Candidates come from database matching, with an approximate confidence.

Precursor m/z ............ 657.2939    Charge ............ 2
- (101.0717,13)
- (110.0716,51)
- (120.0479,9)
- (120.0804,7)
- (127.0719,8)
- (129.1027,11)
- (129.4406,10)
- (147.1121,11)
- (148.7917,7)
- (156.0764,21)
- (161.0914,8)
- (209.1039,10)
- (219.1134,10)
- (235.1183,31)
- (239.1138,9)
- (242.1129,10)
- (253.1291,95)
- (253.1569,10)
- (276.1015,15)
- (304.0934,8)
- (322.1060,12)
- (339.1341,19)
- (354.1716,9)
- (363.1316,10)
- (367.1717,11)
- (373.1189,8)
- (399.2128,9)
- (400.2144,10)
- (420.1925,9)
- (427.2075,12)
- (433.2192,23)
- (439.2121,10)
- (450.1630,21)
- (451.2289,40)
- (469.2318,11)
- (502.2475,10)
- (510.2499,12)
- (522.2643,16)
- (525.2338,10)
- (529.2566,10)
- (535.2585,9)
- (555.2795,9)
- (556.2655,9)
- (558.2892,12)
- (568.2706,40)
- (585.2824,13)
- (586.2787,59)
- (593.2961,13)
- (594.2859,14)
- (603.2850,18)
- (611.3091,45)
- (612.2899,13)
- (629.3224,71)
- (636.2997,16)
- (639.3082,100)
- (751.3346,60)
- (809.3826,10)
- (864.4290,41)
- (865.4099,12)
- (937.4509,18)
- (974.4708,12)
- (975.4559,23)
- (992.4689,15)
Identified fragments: 156.0764 (y1) | 253.1291 (y2) | 354.1716 (y3) | 451.2289 (y4) | 522.2643 (y5) | 636.2997 (y6) | 751.3346 (y7) | 864.4290 (y8) | 992.4689 (y9) | 322.1060 (b3) | 450.1630 (b4) | 235.1183 (y2-H2O) | 433.2192 (y4-H2O) | 367.1717 (y7-H2O²⁺) | 974.4708 (y9-H2O) | 975.4559 (y9-NH3) | 304.0934 (b3-H2O) | 363.1316 (int SM(ox)Q) | 101.0717 (imm Q) | 110.0716 (imm H)
Peptide call: SSM(ox)QIDNAPTPH [secure, 99%]
Monoisotopic mass: 1312.5718 Da; Cleavages seen: 9 of 11; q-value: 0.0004; Cleavage: one end was not made by the enzyme; Order not shown by the fragments: S1-M3

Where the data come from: Digestion: trypsin. MS2 fragmentation method: HCD.